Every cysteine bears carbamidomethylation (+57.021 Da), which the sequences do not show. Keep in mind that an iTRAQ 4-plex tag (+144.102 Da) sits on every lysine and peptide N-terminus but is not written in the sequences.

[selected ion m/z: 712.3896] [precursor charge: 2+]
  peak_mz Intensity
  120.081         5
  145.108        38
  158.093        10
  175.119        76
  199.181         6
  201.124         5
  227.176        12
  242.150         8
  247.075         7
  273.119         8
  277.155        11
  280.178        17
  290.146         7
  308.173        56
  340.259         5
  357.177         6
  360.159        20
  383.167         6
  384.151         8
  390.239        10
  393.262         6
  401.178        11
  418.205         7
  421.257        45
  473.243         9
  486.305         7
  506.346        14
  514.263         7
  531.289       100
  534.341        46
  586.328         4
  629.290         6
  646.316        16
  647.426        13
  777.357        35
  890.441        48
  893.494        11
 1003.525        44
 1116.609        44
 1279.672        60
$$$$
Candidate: YLLLMDLQDR (high, 99%)
Modified residues: only the fixed ones; Calculated monoisotopic mass: 1422.7663 Da; Backbone bonds with an ion: 9 of 9; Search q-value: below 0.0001; Measured neutral mass: 1422.765 Da
Assignments: 531.289 [y4] | 175.119 [y1] | 308.173 [b1] | 890.441 [y7] | 534.341 [b3] | 421.257 [b2] | 1003.525 [y8] | 1116.609 [y9] | 145.108 [tag ion] | 777.357 [y6] | 360.159 [internal-LMD] | 280.178 [a1] | 646.316 [y5] | 506.346 [a3] | 647.426 [b4] | 227.176 [internal-LL] | 893.494 [b6] | 401.178 [y3-NH3] | 158.093 [y1-NH3] | 473.243 [internal-LLMD] | 273.119 [y2-NH3] | 242.150 [internal-LQ] | 247.075 [internal-MD] | 290.146 [y2] | 514.263 [y4-NH3] | 418.205 [y3] | 393.262 [a2] | 199.181 [internal-LL-CO] | 629.290 [y5-NH3] | 357.177 [internal-DLQ] | 340.259 [internal-LLL]

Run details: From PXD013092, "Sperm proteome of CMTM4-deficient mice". The biological source of the sample is Mus musculus. Recorded for this sample: material: sperm; itraq mix: Cmtm4 knockout and wild type. For digestion, trypsin was used. What were the spectra measured on? Q Exactive.